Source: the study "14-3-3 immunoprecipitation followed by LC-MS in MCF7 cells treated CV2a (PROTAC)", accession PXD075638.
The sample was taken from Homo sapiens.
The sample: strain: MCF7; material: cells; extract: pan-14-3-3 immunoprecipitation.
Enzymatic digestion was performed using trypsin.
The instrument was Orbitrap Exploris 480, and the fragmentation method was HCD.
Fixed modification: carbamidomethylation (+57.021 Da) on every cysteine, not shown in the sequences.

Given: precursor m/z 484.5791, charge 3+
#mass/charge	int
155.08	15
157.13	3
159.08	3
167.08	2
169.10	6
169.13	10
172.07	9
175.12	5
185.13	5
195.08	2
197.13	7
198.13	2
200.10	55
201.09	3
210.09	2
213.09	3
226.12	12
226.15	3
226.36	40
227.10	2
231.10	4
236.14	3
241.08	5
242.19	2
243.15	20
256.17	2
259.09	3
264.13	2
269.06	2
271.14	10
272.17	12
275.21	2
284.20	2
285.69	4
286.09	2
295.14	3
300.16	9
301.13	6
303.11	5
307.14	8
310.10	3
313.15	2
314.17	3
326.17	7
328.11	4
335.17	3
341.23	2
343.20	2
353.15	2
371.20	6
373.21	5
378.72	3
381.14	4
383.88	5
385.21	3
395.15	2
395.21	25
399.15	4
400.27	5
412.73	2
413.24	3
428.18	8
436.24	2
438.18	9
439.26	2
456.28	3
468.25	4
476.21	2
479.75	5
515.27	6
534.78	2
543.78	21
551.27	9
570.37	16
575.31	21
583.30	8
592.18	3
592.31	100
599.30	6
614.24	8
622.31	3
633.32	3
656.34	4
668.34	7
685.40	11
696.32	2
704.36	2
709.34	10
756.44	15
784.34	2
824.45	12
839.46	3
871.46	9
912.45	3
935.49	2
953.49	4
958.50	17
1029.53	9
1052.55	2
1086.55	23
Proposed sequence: NGMPVEPKPEPEK, very likely
Chemical formula: C63H102N16O21S
Monoisotopic mass: 1450.7126 Da
Precursor error: +2.0 ppm
Bond coverage: 7 of 12
Protein's organism: Homo sapiens
Observed mass: 1450.715 Da
Peak identities: 172.07 b2 | 286.09 b3-NH3 | 300.16 y5²⁺ | 303.11 b3 | 373.21 y3 | 383.88 y10³⁺ | 412.73 y7²⁺ | 468.25 y8-H2O²⁺ | 575.31 y10²⁺ | 599.30 y5 | 824.45 y7 | 935.49 y8-H2O | 953.49 y8 | 1052.55 y9
Looks chimeric with: AAGAPGASDADGLKPR/3 at m/z 485.25, with 175.12 y1 | 200.10 b3 | 271.14 b4 | 272.17 y2 | 400.27 y3 | 570.37 y5 | 685.40 y6 | 871.46 y8 | 958.50 y9 | 1029.53 y10 | 1086.55 y11